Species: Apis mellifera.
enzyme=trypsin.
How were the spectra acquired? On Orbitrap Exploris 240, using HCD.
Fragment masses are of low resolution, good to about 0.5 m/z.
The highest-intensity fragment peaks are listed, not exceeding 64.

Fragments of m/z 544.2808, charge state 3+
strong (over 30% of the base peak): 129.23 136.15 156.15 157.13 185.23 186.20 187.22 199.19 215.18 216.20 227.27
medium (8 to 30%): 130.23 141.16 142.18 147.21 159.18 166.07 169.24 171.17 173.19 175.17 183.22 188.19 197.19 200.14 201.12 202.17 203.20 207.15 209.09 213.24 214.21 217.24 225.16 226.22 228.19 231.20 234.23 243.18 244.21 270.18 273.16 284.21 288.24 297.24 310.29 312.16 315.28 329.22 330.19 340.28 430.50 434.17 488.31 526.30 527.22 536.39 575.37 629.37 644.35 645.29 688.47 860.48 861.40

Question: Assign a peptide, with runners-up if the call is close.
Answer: ITNVNSQNHSPVIAH
Probability correct: 0.99

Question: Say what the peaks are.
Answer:
ion	m/z
y1	156.15
y2	227.27
a2	187.22
b2	215.18
y3	340.28
b2-H2O	197.19
y5	536.39
b6	629.37
b3	329.22

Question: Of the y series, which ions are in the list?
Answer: y1, y2, y3 and y5.

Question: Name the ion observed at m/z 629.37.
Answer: mz=629.37; ion=b6; description=the first 6 residues (ITNVNS), charge 1+